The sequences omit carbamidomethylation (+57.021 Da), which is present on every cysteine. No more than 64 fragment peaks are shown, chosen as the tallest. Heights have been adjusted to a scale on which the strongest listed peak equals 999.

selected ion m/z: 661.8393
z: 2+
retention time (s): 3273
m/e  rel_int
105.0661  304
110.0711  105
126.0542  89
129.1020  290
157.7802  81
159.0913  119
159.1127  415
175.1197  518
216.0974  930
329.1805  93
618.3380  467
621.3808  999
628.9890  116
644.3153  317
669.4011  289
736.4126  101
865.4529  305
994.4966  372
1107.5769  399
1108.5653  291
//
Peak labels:
ion	m/z
y1 +R	175.1197
y5	621.3808
y6 +D	736.4126
y7 +E	865.4529
y8 +E	994.4966
y9 +L	1107.5769
b2 +SQ	216.0974
b3 +L	329.1805
H immonium	110.0711
Top candidate: SQLEEDPIVHR
P(correct): 99%
Mass error: +1.1 ppm | Explained intensity: 58% | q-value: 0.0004 | Precursor neutral mass: 1321.664 Da | Residues the ladder does not order: S1-Q2, P7-H10

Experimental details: The digestion used trypsin. Source instrument: Q Exactive.